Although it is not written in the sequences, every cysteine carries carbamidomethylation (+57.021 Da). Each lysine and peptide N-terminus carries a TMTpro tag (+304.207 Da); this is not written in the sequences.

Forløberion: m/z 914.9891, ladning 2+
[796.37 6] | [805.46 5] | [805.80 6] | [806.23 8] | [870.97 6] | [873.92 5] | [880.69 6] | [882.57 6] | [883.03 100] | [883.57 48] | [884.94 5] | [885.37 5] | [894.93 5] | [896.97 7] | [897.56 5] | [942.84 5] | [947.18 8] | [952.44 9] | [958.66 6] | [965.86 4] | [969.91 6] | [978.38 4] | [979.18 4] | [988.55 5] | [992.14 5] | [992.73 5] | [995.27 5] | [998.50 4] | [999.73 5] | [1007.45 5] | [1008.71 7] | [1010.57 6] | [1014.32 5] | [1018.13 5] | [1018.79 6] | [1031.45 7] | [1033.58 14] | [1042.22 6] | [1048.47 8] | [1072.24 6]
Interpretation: TQM[+15.9949]DGMSFLPILR (tentative, 60%)
Neutral mass: 1827.964 Da
Marked peaks:
796.37  b4
1033.58  y9

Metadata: Organism: Macaca mulatta. Proteins were subjected to digestion with trypsin. Analysis was carried out on Orbitrap Fusion. Low-resolution MS/MS; allow 0.5 m/z on fragment masses.